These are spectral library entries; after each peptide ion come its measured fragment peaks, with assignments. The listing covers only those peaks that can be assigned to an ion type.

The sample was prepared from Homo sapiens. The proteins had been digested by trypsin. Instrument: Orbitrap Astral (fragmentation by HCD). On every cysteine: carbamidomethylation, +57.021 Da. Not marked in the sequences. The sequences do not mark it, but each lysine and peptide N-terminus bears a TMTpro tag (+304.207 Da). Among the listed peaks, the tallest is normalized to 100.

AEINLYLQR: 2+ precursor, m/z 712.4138
136.076(55) <imm(Y)>
175.119(69) <y1>
286.150(25) <y2-NH3>
305.213(60) <whole tag>
376.252(29) <b1>
399.234(22) <y3-NH3>
505.294(41) <b2>
692.411(16) <y5>
732.421(100) <b4>
845.507(35) <b5>
919.539(29) <y7>
Estimated probability: 0.99

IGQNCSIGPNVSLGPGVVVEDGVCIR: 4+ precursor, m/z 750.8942
155.081(32) <internal GP>
175.119(26) <y1>
201.123(15) <internal SI>
212.103(52) <internal PN>
254.149(18) <internal PGV>
269.124(22) <internal GPN>
288.202(13) <y2>
311.171(19) <internal PNV>
317.129(12) <internal GVC>
353.216(11) <internal PGVV>
368.191(19) <internal GPNV>
418.298(88) <b1>
431.205(20) <y3-NH3>
448.234(39) <y3>
475.320(30) <b2>
511.286(16) <internal PNVSL>
547.300(11) <y4>
568.304(15) <internal PNVSLG>
603.376(66) <b3>
604.323(100) <y5>
717.424(38) <b4>
719.349(58) <y6>
848.393(71) <y7>
877.450(16) <b5>
946.473(28) <b6-H2O>
947.461(86) <y8>
962.497(12) <y19(2+)>
964.484(34) <b6>
1046.531(44) <y9>
1077.567(28) <b7>
1134.588(20) <b8>
1299.673(23) <y12>
1356.703(29) <y13>
Estimated probability: 0.99

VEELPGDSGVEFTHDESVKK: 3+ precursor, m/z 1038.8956
110.071(53) <imm(H)>
305.215(50) <whole tag>
376.287(34) <a1>
404.281(80) <b1>
451.317(58) <y1>
533.322(20) <b2>
599.881(21) <y5(2+)>
662.370(83) <b3>
725.934(27) <y7(2+)>
775.447(100) <b4>
849.996(37) <y9(2+)>
883.632(45) <y2>
1027.071(25) <y13-H2O(2+)>
1032.902(55) <prec-H2O(3+)>
1044.554(51) <b7>
1085.069(20) <y14-NH3(2+)>
1170.614(42) <y16(2+)>
1171.117(95) <y16(2+) M+1>
1198.764(26) <y5>
1291.683(73) <y18(2+)>
1313.792(29) <y6>
1356.193(42) <y19(2+)>
1910.020(19) <y11-NH3>
Estimated probability: 0.99